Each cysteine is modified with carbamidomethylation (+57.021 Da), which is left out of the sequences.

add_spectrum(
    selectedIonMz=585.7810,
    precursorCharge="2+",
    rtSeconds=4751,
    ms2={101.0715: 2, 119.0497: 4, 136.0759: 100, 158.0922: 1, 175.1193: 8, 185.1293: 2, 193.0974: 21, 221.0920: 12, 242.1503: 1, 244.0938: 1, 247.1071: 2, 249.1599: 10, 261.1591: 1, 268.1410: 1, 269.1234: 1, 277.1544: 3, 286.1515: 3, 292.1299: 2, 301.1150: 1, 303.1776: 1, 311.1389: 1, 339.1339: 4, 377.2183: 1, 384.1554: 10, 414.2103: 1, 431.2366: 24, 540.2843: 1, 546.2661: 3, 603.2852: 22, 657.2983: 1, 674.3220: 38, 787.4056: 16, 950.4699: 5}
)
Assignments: 101.0715 imm(Q), 136.0759 imm(Y), 158.0922 y1-NH3, 175.1193 y1, 185.1293 int LA, 193.0974 a2, 221.0920 b2, 242.1503 int LAG, 244.0938 int AGD, 249.1599 int YL-CO, 277.1544 int YL, 286.1515 y2-NH3, 301.1150 int AGDG, 303.1776 y2, 384.1554 b3, 414.2103 y4-NH3, 431.2366 y4, 546.2661 y5, 603.2852 y6, 657.2983 y7-NH3, 674.3220 y7, 787.4056 y8, 950.4699 y9
Potential peptides:
1. GYYLAGDGAQR - 99%
Theoretical neutral mass: 1169.5465 Da; Precursor error: +0.8 ppm; Intensity explained: 94%; Source protein: Acetyl-coenzyme A synthetase (acs, A0ABR4RKC6); Location: 506-516; Measured neutral mass: 1169.547 Da; Residues the ladder does not order: G1-Y2, G8-A9

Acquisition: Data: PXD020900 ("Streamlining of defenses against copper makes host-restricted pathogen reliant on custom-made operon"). Sample origin: Bordetella bronchiseptica. Recorded for this sample: material: cells; medium: Stainer-Scholte medium. Peptides were produced with trypsin as the protease. Acquisition instrument: Q Exactive.